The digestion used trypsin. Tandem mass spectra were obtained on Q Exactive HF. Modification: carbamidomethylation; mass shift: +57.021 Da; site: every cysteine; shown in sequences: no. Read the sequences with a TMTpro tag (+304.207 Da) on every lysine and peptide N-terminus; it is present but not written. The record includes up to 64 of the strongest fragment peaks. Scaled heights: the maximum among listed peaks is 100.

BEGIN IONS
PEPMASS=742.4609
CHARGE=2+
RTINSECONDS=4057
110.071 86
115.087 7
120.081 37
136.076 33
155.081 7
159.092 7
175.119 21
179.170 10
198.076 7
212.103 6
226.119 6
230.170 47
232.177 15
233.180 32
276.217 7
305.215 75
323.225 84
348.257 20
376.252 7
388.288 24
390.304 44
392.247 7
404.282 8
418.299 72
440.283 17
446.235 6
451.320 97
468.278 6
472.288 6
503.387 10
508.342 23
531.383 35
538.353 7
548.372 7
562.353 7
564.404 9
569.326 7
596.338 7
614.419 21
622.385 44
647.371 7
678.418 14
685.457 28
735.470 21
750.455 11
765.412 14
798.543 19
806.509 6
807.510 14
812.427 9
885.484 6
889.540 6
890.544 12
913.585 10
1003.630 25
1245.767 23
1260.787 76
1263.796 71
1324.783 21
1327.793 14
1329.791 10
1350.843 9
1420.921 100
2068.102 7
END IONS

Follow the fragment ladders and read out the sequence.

Precursor neutral mass is 1482.907 Da (m/z 742.4609, charge state 2+).

y ladder (C-terminus first), start = water + proton (19.018):
y1 451.320: +432.302 = K(+304.21)
y2 508.342: +57.022 = G
y3 622.385: +114.043 = N
y4 735.470: +113.085 = L/I
y5 806.509: +71.039 = A
Between the last y ion and the whole peptide (MH+): 677.41 = an open gap

b ladder, starting at 1.007 for a proton, read from the N-terminus:
b1 418.299: +417.292 = L/I with the terminal +304.21
b2 531.383: +113.084 = L/I
b3 678.418: +147.035 = M(+15.99)

The peptide comes out as ILM(ox)AINGK, calculated mass 1482.909 Da. The mass differences alone cannot distinguish L from I.

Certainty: firm
Assigned peaks: 305.215 is cleaved tag, 390.304 is a1, 418.299 is b1, 451.320 is y1, 503.387 is a2, 508.342 is y2, 531.383 is b2, 614.419 is b3-64, 622.385 is y3, 678.418 is b3, 685.457 is b4-64, 735.470 is y4, 798.543 is b5-64, 806.509 is y5, 889.540 is y6-64